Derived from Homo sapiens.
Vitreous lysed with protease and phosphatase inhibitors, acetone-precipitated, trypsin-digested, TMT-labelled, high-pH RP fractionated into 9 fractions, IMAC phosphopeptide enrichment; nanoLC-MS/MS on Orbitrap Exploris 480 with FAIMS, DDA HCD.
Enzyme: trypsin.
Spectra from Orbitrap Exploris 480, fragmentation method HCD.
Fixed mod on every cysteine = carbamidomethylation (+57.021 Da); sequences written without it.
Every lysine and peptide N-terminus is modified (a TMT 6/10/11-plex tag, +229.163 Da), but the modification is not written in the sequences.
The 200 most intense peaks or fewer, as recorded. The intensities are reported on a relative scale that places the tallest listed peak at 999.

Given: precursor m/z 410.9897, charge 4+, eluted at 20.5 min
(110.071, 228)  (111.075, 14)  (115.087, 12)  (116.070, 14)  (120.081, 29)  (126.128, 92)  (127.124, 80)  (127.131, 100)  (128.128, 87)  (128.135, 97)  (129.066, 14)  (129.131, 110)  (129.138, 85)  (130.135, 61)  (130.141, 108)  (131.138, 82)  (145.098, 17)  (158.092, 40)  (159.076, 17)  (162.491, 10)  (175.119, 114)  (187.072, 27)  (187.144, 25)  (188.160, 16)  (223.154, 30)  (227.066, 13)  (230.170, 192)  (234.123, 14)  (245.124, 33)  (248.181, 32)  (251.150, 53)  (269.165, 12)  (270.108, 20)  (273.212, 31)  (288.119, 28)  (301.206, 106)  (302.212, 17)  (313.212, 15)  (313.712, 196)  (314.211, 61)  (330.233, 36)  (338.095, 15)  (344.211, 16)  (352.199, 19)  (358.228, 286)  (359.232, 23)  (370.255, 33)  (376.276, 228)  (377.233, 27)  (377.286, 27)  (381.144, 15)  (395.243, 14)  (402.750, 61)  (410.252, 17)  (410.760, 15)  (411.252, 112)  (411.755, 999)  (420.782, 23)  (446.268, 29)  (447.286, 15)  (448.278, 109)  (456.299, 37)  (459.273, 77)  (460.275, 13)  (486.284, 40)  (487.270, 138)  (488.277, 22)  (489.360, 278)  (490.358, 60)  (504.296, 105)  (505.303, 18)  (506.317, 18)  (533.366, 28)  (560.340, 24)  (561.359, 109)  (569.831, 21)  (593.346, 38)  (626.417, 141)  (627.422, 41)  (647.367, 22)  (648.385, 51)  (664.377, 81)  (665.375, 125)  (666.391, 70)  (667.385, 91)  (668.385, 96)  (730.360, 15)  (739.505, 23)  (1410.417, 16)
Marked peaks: 376.276 y1 +K, 489.360 y2 +L, 626.417 y3 +H, 313.712 y3 2+, 739.505 y4 +I, 370.255 y4 2+, 420.782 y5 2+ +T, 456.299 y6 2+ +A, 301.206 b1 +A, 358.228 b2 +G, 487.270 b3 +E, 730.360 b5 +QD, 447.286 y6-H2O 2+, 273.212 a1, 330.233 a2, 459.273 a3, 159.076 internal GE-CO, 187.072 internal GE, 223.154 internal IH-CO, 251.150 internal IH, 270.108 internal DAT-H2O, 288.119 internal DAT, 352.199 internal TIH, 110.071 H immonium, 230.170 intact tag, 126.128 reporter ion, 127.124 reporter ion, 127.131 reporter ion, 128.128 reporter ion, 128.135 reporter ion, 129.131 reporter ion, 129.138 reporter ion, 130.135 reporter ion, 130.141 reporter ion, 131.138 reporter ion, 111.075 H immonium iso1, 302.212 b1 iso1, 314.211 y3 2+ iso1, 359.232 b2 iso1, 460.275 a3 iso1, 488.277 b3 iso1, 490.358 y2 iso1, 627.422 y3 iso1
Putative peptide: AGEQDATIHLK, probability 99%
Formula: C66[13C]8H123N17[15N]2O22; Calculated monoisotopic mass: 1639.9299 Da; Precursor mass error: -0.1 ppm; Share of listed intensity explained: 55%; Protein: Neural cell adhesion molecule 1 (NCAM1, P13591); Species: Homo sapiens; Residues whose order the peaks leave open: Q4-D5